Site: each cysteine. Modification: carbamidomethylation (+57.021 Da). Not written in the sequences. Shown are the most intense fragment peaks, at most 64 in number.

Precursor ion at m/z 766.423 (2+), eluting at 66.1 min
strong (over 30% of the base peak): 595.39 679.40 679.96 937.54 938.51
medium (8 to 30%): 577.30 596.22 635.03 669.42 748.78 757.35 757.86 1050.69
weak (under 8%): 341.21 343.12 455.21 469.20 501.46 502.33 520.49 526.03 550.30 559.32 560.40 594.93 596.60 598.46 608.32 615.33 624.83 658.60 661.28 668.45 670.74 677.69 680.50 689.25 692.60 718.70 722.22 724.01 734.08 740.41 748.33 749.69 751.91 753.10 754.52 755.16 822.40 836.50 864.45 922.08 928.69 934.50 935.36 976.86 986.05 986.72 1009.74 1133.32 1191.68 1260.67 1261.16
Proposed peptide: SSPPLLPTAAQAGPPK
Reliability: 99%
Modifications: none; Share of listed intensity explained: 52%; Bonds covered: 5 of 15; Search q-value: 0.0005; Source protein: CCR4-NOT transcription complex subunit 1 (AB1Y20_001101, A0AB34KCL7); Location: 1065-1080; Species: Prymnesium parvum
Explained peaks:
577.30: b6-H2O
595.39: b6
596.22: b6 iso1
668.45: y7
679.40: y14(2+)
757.35: parent-H2O(2+)
822.40: y9-H2O
836.50: a9
864.45: b9
937.54: y10
938.51: y10 iso1
1050.69: y11
1191.68: b13

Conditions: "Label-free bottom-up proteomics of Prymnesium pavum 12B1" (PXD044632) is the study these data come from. The biological material was derived from Prymnesium parvum. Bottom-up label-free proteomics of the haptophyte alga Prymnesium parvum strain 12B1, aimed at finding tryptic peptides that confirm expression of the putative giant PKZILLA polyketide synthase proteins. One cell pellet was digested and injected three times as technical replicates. The sample: strain: 12B1; material: lyophilized cell pellet; extract: tryptic peptides (urea/SDS lysate). Digest: trypsin. Fragmentation: CID; instrument: Orbitrap Fusion. Fragment m/z values are accurate only to about 0.5.